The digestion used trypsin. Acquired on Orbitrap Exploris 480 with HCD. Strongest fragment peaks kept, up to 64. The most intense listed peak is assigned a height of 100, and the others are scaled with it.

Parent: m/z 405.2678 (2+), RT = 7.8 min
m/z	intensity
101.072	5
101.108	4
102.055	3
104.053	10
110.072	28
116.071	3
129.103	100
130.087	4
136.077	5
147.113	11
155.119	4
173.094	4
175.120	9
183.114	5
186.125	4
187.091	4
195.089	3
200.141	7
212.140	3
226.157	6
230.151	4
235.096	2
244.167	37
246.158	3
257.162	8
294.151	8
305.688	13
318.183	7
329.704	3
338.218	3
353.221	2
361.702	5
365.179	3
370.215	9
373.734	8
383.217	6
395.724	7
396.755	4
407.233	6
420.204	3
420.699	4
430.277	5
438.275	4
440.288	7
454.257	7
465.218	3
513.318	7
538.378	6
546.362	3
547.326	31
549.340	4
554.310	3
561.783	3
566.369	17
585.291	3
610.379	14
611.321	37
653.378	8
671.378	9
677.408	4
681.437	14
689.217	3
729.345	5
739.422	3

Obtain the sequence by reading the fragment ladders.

A precursor at m/z 405.2678 with charge 2+ means a neutral mass of 808.521 Da.

Start at 19.018 (water plus a proton) and follow the y series from the C-terminus:
y1 147.113: +128.095 = K
y2 244.167: +97.054 = P
y4 440.288: +196.121 = tentatively P + V, order unknown
y? 681.437: +241.149 = tentatively L/I + Q, order unknown
Step from the last y ion to MH+: 128.09 = K

From a start of one proton (1.007), the b ions read from the N-terminal end:
b2 200.141: +199.134 = tentatively A + K, order unknown
b3 257.162: +57.021 = G
b? 566.369: +309.207 = a gap of unknown composition
Remaining mass between the last b ion and MH+ - H2O: 225.15 = tentatively K + P, order unknown

Between the cleavages of b 200.141 and y 681.437, by the precursor mass: 71.04 = A
Between the cleavages of b 257.162 and y 440.288, by the precursor mass: 113.09 = L/I

Together the steps give KAGL[196.121]PK, with each open stretch written as its mass. Any L could be I.

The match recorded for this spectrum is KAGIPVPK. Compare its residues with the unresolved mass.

Gap 196.121 -> PV (196.121)
Calculated mass 808.517 Da; observed 808.521 Da.

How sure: high
Matched peaks:
  101.108 a1
  129.103 y1-H2O
  130.087 y1-NH3
  147.113 y1
  183.114 b2-NH3
  200.141 b2
  226.157 y2-H2O
  244.167 y2
  257.162 b3
  353.221 b4-NH3
  396.755 p-NH3++
  440.288 y4
  538.378 a6
  549.340 b6-NH3
  566.369 b6
  681.437 y7
Further peaks fit a co-eluting peptide: QDIQGSMAHAR, 3+, precursor 405.20. Ions: y1 175.120, y2 246.158, y3 383.217, y4 454.257, y5 585.291, y7 729.345